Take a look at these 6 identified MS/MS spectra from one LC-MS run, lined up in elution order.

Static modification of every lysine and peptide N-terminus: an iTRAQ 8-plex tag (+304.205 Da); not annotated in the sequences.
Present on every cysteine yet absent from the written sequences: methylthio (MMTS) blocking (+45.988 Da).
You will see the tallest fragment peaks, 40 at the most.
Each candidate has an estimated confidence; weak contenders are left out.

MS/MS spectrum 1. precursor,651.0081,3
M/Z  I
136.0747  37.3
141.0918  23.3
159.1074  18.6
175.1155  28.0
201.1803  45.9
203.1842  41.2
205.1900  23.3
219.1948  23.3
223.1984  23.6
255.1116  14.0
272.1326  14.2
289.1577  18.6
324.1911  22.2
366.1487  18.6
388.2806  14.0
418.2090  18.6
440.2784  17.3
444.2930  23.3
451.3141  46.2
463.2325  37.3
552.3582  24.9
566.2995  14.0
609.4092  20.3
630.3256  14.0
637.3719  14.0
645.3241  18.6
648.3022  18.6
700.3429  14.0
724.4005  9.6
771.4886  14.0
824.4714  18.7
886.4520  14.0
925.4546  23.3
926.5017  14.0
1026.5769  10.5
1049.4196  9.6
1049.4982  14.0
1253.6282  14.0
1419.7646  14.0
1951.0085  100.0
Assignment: ARDYDAMGSQTK
Posterior probability: 90%
Precursor error: -3.4 ppm
Explained intensity: 38%
Fragment matches:
451.3141,y1
552.3582,y2
824.4714,y5
324.1911,b3^2
925.4546,b5
463.2325,b5^2
700.3429,b10^2
645.3241,prec-NH3^3
1951.0085,prec
136.0747,Imm-Y

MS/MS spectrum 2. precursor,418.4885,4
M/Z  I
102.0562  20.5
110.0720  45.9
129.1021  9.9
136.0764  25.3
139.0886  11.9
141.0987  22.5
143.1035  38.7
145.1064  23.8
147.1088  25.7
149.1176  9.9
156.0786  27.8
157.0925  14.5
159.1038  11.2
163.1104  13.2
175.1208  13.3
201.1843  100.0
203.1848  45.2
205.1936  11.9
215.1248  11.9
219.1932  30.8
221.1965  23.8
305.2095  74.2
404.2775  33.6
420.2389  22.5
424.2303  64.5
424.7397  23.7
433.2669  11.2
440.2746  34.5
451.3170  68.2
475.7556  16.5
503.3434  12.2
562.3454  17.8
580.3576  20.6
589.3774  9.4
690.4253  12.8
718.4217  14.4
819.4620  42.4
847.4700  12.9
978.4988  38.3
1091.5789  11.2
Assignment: QREEMLEK
Posterior probability: 99%
Precursor error: -2.0 ppm
Explained intensity: 39%
Fragment matches:
451.3170,y1
580.3576,y2
433.2669,b1
589.3774,b2
718.4217,b3
847.4700,b4
424.2303,b4^2
978.4988,b5
1091.5789,b6
562.3454,y2-H2O
690.4253,a3
819.4620,a4
102.0562,Imm-E
305.2095,whole tag

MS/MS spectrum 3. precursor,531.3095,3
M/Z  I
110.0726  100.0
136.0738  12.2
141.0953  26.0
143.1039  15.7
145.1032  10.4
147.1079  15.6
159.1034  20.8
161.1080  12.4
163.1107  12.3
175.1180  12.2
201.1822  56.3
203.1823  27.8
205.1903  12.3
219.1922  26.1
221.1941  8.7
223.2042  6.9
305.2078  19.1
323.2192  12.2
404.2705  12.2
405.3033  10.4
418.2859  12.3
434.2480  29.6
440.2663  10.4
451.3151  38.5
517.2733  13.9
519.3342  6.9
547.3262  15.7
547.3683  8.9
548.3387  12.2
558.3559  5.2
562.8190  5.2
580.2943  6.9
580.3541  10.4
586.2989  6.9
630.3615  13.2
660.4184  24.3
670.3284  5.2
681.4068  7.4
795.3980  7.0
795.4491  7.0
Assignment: EILHNTEK
Posterior probability: 99%
Precursor error: -7.8 ppm
Explained intensity: 38%
Fragment matches:
451.3151,y1
580.3541,y2
681.4068,y3
795.4491,y4
434.2480,b1
547.3262,b2
660.4184,b3
519.3342,a2
110.0726,Imm-H
305.2078,whole tag

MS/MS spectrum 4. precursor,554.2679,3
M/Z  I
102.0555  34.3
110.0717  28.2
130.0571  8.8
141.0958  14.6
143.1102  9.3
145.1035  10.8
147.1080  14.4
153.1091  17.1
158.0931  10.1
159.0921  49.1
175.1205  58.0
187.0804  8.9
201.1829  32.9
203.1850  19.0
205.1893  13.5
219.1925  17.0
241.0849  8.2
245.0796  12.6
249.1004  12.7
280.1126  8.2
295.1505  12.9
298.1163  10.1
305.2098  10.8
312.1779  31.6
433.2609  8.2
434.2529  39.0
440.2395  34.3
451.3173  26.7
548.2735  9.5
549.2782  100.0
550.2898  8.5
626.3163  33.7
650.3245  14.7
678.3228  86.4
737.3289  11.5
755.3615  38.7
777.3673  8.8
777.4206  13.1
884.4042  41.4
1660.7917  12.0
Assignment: EDEVEEWQHR
Posterior probability: 99%
Precursor error: +1.4 ppm
Explained intensity: 67%
Fragment matches:
175.1205,y1
312.1779,y2
440.2395,y3
626.3163,y4
755.3615,y5
884.4042,y6
434.2529,b1
549.2782,b2
678.3228,b3
158.0931,y1-NH3
295.1505,y2-NH3
650.3245,a3
548.2735,prec-H2O^3
1660.7917,prec
102.0555,Imm-E
110.0717,Imm-H
159.0921,Imm-W

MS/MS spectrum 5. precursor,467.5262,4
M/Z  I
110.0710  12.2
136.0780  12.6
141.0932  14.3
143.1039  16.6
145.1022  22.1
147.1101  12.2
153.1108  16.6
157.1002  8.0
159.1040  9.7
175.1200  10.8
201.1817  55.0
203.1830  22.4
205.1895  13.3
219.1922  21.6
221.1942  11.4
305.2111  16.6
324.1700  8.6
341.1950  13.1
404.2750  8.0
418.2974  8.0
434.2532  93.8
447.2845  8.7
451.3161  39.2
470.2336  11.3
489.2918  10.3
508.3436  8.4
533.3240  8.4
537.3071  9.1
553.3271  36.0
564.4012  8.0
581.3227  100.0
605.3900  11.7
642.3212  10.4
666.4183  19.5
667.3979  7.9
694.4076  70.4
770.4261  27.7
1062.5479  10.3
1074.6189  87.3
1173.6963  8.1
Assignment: EFLVPSREPGK
Posterior probability: 99%
Precursor error: -3.6 ppm
Explained intensity: 58%
Fragment matches:
451.3161,y1
508.3436,y2
605.3900,y3
489.2918,y6^2
1074.6189,y7
1173.6963,y8
434.2532,b1
581.3227,b2
694.4076,b3
553.3271,a2
666.4183,a3
341.1950,int PSR
470.2336,int PSRE
305.2111,whole tag

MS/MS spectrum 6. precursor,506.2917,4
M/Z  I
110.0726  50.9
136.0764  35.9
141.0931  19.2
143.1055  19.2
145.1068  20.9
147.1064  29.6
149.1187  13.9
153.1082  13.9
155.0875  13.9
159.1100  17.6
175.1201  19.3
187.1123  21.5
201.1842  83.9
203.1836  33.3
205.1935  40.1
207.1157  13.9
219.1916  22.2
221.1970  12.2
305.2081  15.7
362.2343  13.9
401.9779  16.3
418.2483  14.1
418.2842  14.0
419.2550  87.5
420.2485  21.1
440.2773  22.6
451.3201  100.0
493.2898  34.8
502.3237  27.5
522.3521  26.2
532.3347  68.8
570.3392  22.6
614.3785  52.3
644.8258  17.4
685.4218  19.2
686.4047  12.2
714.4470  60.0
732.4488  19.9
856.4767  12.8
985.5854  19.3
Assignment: RPGAALDPGCVLAK
Posterior probability: 90%
Precursor error: +0.1 ppm
Explained intensity: 17%
Fragment matches:
451.3201,y1
522.3521,y2
985.5854,b7
493.2898,b7^2
644.8258,b10^2

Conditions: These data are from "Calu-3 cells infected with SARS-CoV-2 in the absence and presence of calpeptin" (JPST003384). Sampled organism(s): Homo sapiens. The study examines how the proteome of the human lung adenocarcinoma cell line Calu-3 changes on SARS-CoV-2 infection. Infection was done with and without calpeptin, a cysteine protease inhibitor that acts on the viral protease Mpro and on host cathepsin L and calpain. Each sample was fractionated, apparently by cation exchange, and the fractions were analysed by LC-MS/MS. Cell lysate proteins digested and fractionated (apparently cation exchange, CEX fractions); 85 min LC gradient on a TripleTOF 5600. Recorded for this sample: strain: Calu-3; material: cells. Proteolysis: trypsin. The mass spectrometer used for acquisition was TripleTOF 5600.